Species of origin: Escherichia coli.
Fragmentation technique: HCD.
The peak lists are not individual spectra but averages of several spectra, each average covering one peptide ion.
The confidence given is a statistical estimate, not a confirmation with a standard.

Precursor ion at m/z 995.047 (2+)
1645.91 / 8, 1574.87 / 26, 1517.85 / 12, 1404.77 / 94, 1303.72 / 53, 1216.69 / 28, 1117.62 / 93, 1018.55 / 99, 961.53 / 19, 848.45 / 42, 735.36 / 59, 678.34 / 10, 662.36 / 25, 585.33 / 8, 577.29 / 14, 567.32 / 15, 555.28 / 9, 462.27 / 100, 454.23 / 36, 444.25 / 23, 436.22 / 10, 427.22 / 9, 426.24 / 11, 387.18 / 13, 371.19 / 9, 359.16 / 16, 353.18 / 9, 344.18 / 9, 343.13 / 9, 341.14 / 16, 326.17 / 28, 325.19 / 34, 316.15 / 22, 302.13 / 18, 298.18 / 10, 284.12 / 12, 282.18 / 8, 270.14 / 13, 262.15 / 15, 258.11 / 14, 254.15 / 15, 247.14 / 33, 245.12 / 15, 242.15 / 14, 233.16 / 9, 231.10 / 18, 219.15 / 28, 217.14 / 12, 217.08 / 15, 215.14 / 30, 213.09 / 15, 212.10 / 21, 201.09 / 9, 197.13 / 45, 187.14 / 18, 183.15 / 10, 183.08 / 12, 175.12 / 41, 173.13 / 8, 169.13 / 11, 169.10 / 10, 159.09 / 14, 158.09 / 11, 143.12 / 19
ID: LTEAGITSVVGLLGTDSISR
Match confidence: firm, 99%
PTMs: none
Molecular formula: C85H149N23O31
Matched intensity: 75%
Cleavages seen: 17 of 19
Assignments: 158.09 [y1-NH3+], 175.12 [y1+], 183.08 [internal-EA-H2O], 187.14 [a2+], 197.13 [b2-H2O+], 201.09 [internal-EA], 213.09 [internal-TE-H2O], 215.14 [b2+], 217.08 [internal-TD], 231.10 [internal-TE], 242.15 [internal-AGI], 245.12 [y2-NH3+], 258.11 [internal-EAG], 262.15 [y2+], 284.12 [internal-TEA-H2O], 302.13 [internal-TEA], 316.15 [internal-DSI], 326.17 [b3-H2O+], 344.18 [b3+], 359.16 [internal-TEAG], 371.19 [internal-EAGI], 387.18 [internal-LGTD], 454.23 [b5-H2O+], 462.27 [y4+], 567.32 [b6-H2O+], 577.29 [y5+], 585.33 [b6+], 678.34 [y6+], 735.36 [y7+], 848.45 [y8+], 961.53 [y9+], 1018.55 [y10+], 1117.62 [y11+], 1216.69 [y12+], 1303.72 [y13+], 1404.77 [y14+], 1517.85 [y15+], 1574.87 [y16+], 1645.91 [y17+]